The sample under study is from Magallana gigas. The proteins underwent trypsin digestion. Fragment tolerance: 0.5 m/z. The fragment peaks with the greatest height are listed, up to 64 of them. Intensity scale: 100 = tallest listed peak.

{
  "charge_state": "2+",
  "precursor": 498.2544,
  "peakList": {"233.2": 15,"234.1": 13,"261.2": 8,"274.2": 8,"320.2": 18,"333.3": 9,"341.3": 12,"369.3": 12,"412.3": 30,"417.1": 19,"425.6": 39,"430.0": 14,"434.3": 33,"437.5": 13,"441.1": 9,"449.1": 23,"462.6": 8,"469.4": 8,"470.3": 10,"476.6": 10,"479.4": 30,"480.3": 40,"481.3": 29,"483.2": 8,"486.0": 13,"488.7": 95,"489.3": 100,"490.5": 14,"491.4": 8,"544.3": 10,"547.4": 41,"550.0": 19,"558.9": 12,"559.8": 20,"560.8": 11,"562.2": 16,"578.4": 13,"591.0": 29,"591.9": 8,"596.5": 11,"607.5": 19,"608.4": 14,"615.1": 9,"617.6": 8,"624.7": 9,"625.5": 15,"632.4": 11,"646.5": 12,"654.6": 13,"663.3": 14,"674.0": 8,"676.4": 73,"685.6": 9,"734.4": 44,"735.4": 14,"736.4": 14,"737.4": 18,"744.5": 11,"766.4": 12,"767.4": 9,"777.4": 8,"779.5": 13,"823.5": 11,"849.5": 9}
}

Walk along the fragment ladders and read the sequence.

The precursor has m/z 498.2544 and charge 2+, which gives a neutral mass of 994.494 Da.

The y ions, taken from the C-terminus, build up from water plus a proton (19.018):
y2 234.1: +215.1 = possibly K/Q + S, or N + T (order not shown)
y3 333.3: +99.2 = V
y4 434.3: +101.0 = T
y5 547.4: +113.1 = L/I
y6 676.4: +129.0 = E
y7 823.5: +147.1 = F
What is left from the last y ion to MH+: 172.0 = possibly A + T, or D + G (order not shown)

From the N-terminus, the b series, with one proton (1.007) as its origin:
b 320.2: +319.2 = possibly R + Y (order not shown)
b 562.2: +242.0 = possibly E + L/I, or K/Q + N (order not shown)
b 663.3: +101.1 = T
b 849.5: +186.2 = possibly W, or A + D, or E + G, or S + V (order not shown)
Subtract the last b ion from the whole peptide (MH+, less water): 128.0 = K/Q

Joining the ladders at b 849.5 and y 234.1: 87.1 = S

From these steps alone: <gap 172.0>FELTVS(K/Q). Mass does not tell L from I, so L stands for either.

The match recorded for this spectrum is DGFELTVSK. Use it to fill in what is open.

DG accounts for the 172.0 gap (calc. 172.048).
Its calculated mass is 994.497 Da, and the precursor gives 994.494.

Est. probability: 99%
Fragment matches: 234.1 -> y2+ | 274.2 -> y5++ | 320.2 -> b3+ | 333.3 -> y3+ | 412.3 -> y7++ | 434.3 -> y4+ | 489.3 -> p-H2O++ | 544.3 -> b5-H2O+ | 547.4 -> y5+ | 562.2 -> b5+ | 663.3 -> b6+ | 676.4 -> y6+ | 823.5 -> y7+ | 849.5 -> b8+